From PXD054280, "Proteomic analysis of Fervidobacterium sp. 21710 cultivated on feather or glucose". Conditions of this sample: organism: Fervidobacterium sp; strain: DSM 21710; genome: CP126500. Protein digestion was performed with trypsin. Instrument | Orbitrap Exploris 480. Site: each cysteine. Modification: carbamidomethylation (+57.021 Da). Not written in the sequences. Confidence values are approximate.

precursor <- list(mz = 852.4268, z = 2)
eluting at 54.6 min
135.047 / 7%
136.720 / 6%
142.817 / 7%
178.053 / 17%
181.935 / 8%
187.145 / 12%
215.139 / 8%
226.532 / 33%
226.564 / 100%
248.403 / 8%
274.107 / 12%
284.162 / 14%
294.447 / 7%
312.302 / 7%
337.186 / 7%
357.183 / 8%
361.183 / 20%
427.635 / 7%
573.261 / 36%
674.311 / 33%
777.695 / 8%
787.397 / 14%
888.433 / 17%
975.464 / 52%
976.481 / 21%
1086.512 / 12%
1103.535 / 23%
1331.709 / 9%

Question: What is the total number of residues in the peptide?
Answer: It contains 16 residues.

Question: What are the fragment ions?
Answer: y3 at 361.183; y5 at 573.261; y6 at 674.311; y7 at 787.397; y8 at 888.433; y9 at 975.464; y10 at 1103.535; b2 at 215.139; y10-NH3 at 1086.512; b3-H2O at 284.162; a2 at 187.145

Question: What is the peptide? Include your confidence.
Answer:
  LTSADLQSTITPDEGR (0.99)

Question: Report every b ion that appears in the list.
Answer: b2.

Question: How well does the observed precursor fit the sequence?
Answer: Since the calculated m/z is 852.4260, the error works out to +1.0 ppm.